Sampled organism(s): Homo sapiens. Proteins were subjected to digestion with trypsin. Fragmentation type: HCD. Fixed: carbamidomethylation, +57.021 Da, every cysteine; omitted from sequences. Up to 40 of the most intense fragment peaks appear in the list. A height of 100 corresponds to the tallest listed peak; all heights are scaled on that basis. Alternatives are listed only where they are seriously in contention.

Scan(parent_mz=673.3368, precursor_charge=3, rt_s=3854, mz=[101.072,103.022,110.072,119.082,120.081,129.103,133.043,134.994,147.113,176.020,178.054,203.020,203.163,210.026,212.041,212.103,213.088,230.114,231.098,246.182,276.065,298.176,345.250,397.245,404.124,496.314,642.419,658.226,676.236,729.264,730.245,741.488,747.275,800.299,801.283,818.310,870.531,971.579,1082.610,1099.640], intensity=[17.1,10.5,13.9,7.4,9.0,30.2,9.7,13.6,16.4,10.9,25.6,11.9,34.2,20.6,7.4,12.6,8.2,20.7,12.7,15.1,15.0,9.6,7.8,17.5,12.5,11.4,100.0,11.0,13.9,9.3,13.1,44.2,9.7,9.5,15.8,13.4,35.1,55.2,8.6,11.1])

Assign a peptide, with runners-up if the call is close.
  CDQGNTAATQTEVPSLVVK	99%

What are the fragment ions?
101.072  immonium Q
129.103  y1-H2O
133.043  a1
147.113  y1
212.103  int. TQ-H2O
213.088  int. TE-H2O
230.114  int. TQ
231.098  int. TE
246.182  y2
276.065  b2
298.176  int. PSL
345.250  y3
397.245  int. VPSL
404.124  b3
496.314  int. PSLVV
642.419  y6
658.226  b6-H2O
676.236  b6
729.264  b7-H2O
730.245  b7-NH3
741.488  y7
747.275  b7
800.299  b8-H2O
801.283  b8-NH3
818.310  b8
870.531  y8
971.579  y9
1082.610  y10-NH3
1099.640  y10

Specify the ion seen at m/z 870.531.
The peak at m/z 870.531 is assigned to y8, which represents the last 8 residues (EVPSLVVK), charge 1+.

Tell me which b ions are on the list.
b2, b3, b6, b7 and b8.

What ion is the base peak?
m/z 642.419 is identified as y6, representing the last 6 residues (PSLVVK), charge 1+.

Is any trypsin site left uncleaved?
It has none.